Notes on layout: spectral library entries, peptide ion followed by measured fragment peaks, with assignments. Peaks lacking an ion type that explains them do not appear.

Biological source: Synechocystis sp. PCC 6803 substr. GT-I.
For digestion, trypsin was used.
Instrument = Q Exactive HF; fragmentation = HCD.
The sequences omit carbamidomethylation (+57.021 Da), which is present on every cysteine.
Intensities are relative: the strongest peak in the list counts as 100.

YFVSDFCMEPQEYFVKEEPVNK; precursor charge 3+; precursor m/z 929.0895
226.118	5	int PQ
261.155	19	y2
283.144	100	a2
292.078	4	int CM
302.135	4	int VSD
308.106	9	int FC
311.139	95	b2
355.160	5	int EPQ
410.207	11	b3
421.121	10	int CME
423.133	5	int DFC
457.277	34	y4
510.164	5	int SDFC
518.225	3	int PQEY
568.189	3	int FCME
586.321	3	y5
665.294	3	int PQEYF
715.363	30	y6
764.366	3	int PQEYFV
803.909	44	y13++
843.459	17	y7
859.424	4	y14-H2O++
859.926	5	y14-H2O++ isotope
868.428	10	y14++
933.949	12	y15++
942.524	13	y8
1013.969	9	y16++
1014.468	15	y16++ isotope
1087.497	12	y17++
1089.597	9	y9
1145.014	12	y18++
1180.019	3	y19-NH3++
1188.529	27	y19++
1238.064	12	y20++
1252.660	15	y10
1381.692	10	y11
1589.786	4	y13-NH3
1606.813	55	y13
1735.853	8	y14
1866.886	3	y15
Estimated confidence: confident